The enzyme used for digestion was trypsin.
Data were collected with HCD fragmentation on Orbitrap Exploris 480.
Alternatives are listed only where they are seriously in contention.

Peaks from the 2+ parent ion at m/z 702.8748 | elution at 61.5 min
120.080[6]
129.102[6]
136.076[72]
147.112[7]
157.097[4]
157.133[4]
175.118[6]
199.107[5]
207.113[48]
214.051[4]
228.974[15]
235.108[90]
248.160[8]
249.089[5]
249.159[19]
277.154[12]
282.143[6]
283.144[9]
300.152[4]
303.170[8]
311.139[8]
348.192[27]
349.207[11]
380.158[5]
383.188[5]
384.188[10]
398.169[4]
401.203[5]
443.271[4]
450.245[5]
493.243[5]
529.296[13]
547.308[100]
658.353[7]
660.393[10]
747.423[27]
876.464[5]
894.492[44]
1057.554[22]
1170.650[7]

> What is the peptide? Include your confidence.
{"YALYFSIPTTTK": "confident, 99%"}

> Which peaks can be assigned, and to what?
- y1, 147.112
- y2, 248.160
- y3, 349.207
- y5, 547.308
- y6, 660.393
- y7, 747.423
- y8, 894.492
- y9, 1057.554
- y10, 1170.650
- b2, 235.108
- b3, 348.192
- y1-H2O, 129.102
- y5-H2O, 529.296
- b4-H2O, 493.243
- a2, 207.113
- PT internal, 199.107
- LY-CO internal, 249.159
- LY internal, 277.154
- PTT-H2O internal, 282.143
- YF-CO internal, 283.144
- PTT internal, 300.152
- YF internal, 311.139
- YFS-H2O internal, 380.158
- YFS internal, 398.169
- PTTT internal, 401.203
- immonium F, 120.080
- immonium Y, 136.076

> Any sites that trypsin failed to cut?
Count: 0.

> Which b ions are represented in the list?
b2 and b3.

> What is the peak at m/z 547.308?
What appears at m/z 547.308 is y5, namely the last 5 residues (PTTTK), charge 1+.